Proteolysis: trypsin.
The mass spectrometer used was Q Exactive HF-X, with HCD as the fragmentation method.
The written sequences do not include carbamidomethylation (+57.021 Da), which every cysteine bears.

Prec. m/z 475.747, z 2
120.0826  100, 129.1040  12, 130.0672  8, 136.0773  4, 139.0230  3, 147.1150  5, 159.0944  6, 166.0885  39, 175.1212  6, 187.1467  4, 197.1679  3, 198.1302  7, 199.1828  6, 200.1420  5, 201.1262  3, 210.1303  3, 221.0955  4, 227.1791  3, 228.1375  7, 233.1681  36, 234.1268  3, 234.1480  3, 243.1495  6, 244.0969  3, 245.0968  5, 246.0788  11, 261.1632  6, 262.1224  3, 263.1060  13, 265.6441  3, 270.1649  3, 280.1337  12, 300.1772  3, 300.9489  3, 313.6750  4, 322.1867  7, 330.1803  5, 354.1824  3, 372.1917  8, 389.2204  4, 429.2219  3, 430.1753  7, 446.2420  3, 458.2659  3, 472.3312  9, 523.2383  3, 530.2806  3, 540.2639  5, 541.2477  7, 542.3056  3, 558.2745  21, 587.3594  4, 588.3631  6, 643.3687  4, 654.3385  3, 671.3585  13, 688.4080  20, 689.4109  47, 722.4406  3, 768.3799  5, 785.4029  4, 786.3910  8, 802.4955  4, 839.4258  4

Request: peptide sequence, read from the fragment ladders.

The precursor is at m/z 475.747, its charge is 2+, and its neutral mass is 949.479 Da.

b ladder (N-terminus first), start = proton (1.007):
b2 243.1495: +242.1422 = a gap consistent with E + L/I, or K + N
b3 372.1917: +129.0422 = E
b4 558.2745: +186.0828 = W
b5 671.3585: +113.0840 = L/I
b6 785.4029: +114.0444 = N
Whole peptide (MH+, less water) minus the last b ion: 147.07 = F

Result: {242.1422}EWLNF, incomplete where a mass is shown. L stands for leucine or isoleucine, which have the same mass.

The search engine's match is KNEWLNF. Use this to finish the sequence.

KN weighs 242.138, for the gap of 242.1422.
Calculated mass 949.466 Da; observed 949.479 Da.

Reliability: very high
Fragment assignments:
120.0826  imm(F)
159.0944  imm(W)
166.0885  y1
200.1420  internal LN-CO
228.1375  internal LN
243.1495  b2
244.0969  internal NE
262.1224  y2-H2O
263.1060  y2-NH3
280.1337  y2
300.1772  internal WL
354.1824  b3-H2O
372.1917  b3
429.2219  internal EWL
430.1753  internal NEW
530.2806  a4
540.2639  b4-H2O
541.2477  b4-NH3
558.2745  b4
643.3687  a5
654.3385  b5-NH3
671.3585  b5
768.3799  b6-NH3
785.4029  b6